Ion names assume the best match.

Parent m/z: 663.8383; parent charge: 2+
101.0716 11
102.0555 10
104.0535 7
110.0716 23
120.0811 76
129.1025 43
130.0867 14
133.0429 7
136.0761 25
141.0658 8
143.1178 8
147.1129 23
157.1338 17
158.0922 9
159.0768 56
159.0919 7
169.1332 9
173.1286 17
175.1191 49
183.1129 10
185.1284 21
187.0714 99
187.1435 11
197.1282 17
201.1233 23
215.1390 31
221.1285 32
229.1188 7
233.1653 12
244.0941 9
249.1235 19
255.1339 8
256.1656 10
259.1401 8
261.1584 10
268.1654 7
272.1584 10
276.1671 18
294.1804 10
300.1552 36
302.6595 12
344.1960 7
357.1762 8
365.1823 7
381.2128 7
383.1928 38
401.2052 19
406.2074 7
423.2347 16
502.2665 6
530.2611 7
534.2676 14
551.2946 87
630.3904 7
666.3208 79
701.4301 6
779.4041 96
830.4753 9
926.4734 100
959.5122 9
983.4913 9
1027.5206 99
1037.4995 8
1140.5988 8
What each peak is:
| m/z | ion |
|---|---|
| 101.0716 | imm. Q |
| 120.0811 | imm. F |
| 157.1338 | internal-AL-CO |
| 158.0922 | y1-NH3 |
| 159.0768 | a2 |
| 175.1191 | y1 |
| 185.1284 | internal-AL |
| 187.0714 | b2 |
| 187.1435 | internal-LT-CO |
| 197.1282 | internal-LT-H2O |
| 201.1233 | internal-LD-CO |
| 215.1390 | internal-LT |
| 221.1285 | internal-TF-CO |
| 229.1188 | internal-LD |
| 233.1653 | internal-FL-CO |
| 244.0941 | internal-DQ |
| 249.1235 | internal-TF |
| 259.1401 | y2-NH3 |
| 261.1584 | internal-FL |
| 272.1584 | a3 |
| 276.1671 | y2 |
| 300.1552 | b3 |
| 357.1762 | internal-LDQ |
| 383.1928 | b4-H2O |
| 401.2052 | b4 |
| 406.2074 | y3-NH3 |
| 423.2347 | y3 |
| 530.2611 | b5-H2O |
| 534.2676 | y4-NH3 |
| 551.2946 | y4 |
| 666.3208 | y5 |
| 779.4041 | y6 |
| 926.4734 | y7 |
| 1027.5206 | y8 |
| 1140.5988 | y9 |
First choice: DALTFLDQFTR
Match confidence: 99%
PTMs: none; Formula: C60H91N15O19; Calculated monoisotopic mass: 1325.6616 Da; Mass error: +0.4 ppm; Bond coverage: 9 of 10; Protein match: Proteasome activator pa28 REG alpha beta subunit (EmuJ_000544000, A0A068Y4L6); Protein positions: 162-172; Stretches of unproven order: D1-A2

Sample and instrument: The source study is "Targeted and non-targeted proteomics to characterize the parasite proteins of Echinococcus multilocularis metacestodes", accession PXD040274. Material from Echinococcus multilocularis was analysed. The sample: material: metacestode vesicle tissue; method: nanoLC C18, Q Exactive, data-dependent label-free. Proteins were subjected to digestion with trypsin. Ions fragmented via HCD.